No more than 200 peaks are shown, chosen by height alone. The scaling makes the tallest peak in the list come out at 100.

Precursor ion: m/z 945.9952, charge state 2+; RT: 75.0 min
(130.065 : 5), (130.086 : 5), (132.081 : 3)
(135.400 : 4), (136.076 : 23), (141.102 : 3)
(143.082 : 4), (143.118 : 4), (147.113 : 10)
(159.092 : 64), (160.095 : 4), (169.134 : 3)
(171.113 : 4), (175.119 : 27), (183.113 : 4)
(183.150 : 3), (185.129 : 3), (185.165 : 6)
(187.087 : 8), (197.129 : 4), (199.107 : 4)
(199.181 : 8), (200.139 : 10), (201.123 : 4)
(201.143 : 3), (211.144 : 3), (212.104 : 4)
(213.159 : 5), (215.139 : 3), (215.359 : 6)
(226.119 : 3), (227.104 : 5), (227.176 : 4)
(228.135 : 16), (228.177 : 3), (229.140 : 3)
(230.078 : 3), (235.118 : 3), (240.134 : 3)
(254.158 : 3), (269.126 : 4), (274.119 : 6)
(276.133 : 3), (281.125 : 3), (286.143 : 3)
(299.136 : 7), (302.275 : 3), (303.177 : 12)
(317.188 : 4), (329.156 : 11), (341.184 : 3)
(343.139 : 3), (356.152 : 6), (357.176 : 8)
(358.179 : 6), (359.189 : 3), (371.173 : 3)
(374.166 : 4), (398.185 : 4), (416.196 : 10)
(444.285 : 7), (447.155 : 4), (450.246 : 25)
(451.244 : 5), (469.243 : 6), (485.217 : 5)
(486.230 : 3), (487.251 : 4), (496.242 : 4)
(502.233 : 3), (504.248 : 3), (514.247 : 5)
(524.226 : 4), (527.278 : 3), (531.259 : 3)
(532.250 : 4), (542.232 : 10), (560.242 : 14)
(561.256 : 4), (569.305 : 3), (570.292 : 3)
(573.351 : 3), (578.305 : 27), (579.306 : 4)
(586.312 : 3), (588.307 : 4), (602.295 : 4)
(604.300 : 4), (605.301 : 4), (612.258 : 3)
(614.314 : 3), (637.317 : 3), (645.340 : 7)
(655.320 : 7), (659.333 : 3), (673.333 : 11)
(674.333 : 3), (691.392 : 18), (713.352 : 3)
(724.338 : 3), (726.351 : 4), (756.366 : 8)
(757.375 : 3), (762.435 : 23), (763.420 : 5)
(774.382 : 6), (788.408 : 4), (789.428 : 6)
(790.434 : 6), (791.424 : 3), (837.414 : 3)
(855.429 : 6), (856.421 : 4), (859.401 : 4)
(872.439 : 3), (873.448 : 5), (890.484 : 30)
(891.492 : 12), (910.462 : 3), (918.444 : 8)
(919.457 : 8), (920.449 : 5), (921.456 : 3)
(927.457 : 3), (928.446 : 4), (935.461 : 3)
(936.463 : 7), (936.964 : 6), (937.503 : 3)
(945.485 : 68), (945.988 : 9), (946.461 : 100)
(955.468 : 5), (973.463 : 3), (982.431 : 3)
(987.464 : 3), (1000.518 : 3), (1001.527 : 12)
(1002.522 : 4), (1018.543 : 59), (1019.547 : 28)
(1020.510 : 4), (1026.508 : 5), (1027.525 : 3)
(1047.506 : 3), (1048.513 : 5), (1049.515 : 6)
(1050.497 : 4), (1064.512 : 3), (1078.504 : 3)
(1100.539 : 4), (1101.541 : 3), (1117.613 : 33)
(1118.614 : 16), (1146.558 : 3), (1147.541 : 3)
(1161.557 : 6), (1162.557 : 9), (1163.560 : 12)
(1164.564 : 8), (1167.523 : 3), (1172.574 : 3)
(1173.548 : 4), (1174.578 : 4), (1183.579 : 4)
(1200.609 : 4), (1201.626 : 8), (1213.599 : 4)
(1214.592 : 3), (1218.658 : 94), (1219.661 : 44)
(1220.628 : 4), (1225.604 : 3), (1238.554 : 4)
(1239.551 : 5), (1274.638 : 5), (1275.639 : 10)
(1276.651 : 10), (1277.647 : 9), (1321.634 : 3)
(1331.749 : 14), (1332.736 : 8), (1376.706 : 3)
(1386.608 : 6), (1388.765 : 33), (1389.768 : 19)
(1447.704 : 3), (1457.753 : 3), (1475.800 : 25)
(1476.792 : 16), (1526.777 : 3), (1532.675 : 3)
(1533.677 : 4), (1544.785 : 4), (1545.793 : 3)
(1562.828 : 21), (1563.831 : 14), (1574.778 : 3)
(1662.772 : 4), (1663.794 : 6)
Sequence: AAWSSGITVQQALQFQR - 0.99
Modifications: none; Molecular formula: C84H131N25O25; Theoretical neutral mass: 1889.9748 Da; Precursor mass error: +0.6 ppm; Matched intensity: 50%; Source protein: Uncharacterized protein (Esi_0035_0114, D7FYW2); Location: 115-131; Organism: Ectocarpus siliculosus; Precursor neutral mass: 1889.976 Da; Residues the ladder does not order: Q11-A12
Assignments: 1218.658 (y10) | 159.092 (Imm-W) | 1018.543 (y8) | 1219.661 (y10 isotope) | 1117.613 (y9) | 1388.765 (y12) | 890.484 (y7) | 1019.547 (y8 isotope) | 175.119 (y1) | 578.305 (y4) | 450.246 (y3) | 1475.800 (y13) | 1562.828 (y14) | 1389.768 (y12 isotope) | 691.392 (y5) | 1476.792 (y13 isotope) | 228.135 (internal-VQ) | 1118.614 (y9 isotope) | 1331.749 (y11) | 1563.831 (y14 isotope) | 560.242 (b6) | 303.177 (y2) | 1001.527 (y8-NH3) | 891.492 (y7 isotope) | 673.333 (b7) | 542.232 (b6-H2O) | 416.196 (b4) | 200.139 (internal-VQ-CO) | 756.366 (b8-H2O) | 1201.626 (y10-NH3) | 645.340 (a7) | 655.320 (b7-H2O) | 774.382 (b8) | 274.119 (internal-WS) | 855.429 (b9-H2O) | 873.448 (b9) | 485.217 (b5-H2O) | 143.082 (b2) | 398.185 (b4-H2O) | 579.306 (y4 isotope) | 160.095 (Imm-W isotope) | 197.129 (internal-IT-H2O) | 1183.579 (b12-NH3) | 171.113 (internal-GI) | 532.250 (a6) | 1002.522 (y8-NH3 isotope) | 183.113 (internal-TV-H2O) | 1200.609 (b12) | 201.123 (internal-TV) | 143.118 (internal-GI-CO) | 215.139 (internal-IT) | 201.143 (internal-VQ-CO isotope) | 674.333 (b7 isotope) | 757.375 (b8-H2O isotope) | 229.140 (internal-VQ isotope) | 185.129 (internal-AL) | 276.133 (internal-QF)

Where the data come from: The sample was taken from Ectocarpus siliculosus. Recorded for this sample: strain: Ec32; material: histones from isolated nuclei; extract: acid-extracted histones, SDS-PAGE gel band, protease digest. Enzyme: trypsin. Tandem mass spectra were obtained on Q Exactive HF-X by means of HCD fragmentation.